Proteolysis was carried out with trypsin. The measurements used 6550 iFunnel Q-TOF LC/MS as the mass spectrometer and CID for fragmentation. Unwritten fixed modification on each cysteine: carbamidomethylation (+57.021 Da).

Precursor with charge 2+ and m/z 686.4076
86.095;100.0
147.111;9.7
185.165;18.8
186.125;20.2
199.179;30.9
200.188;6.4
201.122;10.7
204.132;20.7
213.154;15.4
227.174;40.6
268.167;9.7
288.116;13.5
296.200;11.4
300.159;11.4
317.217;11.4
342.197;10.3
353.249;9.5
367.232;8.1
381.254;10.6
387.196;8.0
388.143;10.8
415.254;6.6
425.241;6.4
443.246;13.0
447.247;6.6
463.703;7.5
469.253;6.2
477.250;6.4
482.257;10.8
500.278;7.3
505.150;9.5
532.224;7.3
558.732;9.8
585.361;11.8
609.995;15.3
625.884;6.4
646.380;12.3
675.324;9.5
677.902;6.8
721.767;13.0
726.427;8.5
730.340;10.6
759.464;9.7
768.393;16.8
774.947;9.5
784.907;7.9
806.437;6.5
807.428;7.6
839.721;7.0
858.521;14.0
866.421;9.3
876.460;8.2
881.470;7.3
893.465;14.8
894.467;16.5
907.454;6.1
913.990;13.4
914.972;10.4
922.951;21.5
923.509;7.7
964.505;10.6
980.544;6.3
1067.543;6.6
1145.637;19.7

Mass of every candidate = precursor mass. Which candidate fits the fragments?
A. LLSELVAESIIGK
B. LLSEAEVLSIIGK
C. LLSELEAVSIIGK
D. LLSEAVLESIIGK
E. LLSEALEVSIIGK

Option D. b and y ion matches: 8 for A, 7 for B, 6 for C, 10 for D and 7 for E.

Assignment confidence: secure
Peak identities:
147.111,y1
204.132,y2
317.217,y3
646.380,y6
759.464,y7
858.521,y8
1145.637,y11
227.174,b2
443.246,b4
726.427,b7
296.200,b3-H2O
425.241,b4-H2O
199.179,a2
415.254,a4
677.902,parent-NH3 2+
288.116,int(SEA)
86.095,immonium L/I